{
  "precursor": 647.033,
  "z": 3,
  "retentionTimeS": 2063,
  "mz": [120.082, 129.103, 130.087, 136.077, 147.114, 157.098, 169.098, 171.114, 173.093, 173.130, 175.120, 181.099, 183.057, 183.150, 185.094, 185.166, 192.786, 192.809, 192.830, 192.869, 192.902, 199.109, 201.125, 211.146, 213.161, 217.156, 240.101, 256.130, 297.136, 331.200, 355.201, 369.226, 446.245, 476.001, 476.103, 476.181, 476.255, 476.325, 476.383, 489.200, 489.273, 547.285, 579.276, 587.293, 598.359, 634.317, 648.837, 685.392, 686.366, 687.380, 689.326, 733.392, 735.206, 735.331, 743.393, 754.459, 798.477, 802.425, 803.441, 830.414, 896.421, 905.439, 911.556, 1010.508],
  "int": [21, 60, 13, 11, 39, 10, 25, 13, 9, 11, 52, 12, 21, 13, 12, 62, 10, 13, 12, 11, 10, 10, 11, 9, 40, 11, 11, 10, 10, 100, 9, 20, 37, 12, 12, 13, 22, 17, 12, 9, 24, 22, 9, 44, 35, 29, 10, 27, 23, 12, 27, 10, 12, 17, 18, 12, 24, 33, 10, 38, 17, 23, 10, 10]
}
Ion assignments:
147.11	y_1 +K
331.20	y_3 +PS
598.36	y_6 +PAV
685.39	y_7 +S
798.48	y_8 +L
911.56	y_9 +L
587.29	b_6
686.37	b_7 +V
743.39	b_8 +G
830.41	b_9 +S
129.10	y_1-H2O
130.09	y_1-NH3
157.10	y_3-H2O 2+
1010.51	b_11-H2O
802.43	a_9
256.13	internal SPA
355.20	internal SPAV
Likeliest peptide: RGGTSQVGSPTLLSPAVPSK
ID confidence: 99%
Bonds covered: 10 of 19
Cleavage: one end was not made by the enzyme
Residues the ladder does not order: R1-Q6, P10-T11, P15-V17, P18-S19

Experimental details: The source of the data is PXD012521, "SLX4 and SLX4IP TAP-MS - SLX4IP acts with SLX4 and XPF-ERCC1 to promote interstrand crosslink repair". The biological material was derived from Homo sapiens. The sample: strain: HEK293T; material: cells; treatment: untreated; extract: tandem affinity purification (streptavidin and S-protein beads). The proteins underwent trypsin digestion. MS instrument: Q Exactive | fragmentation: HCD.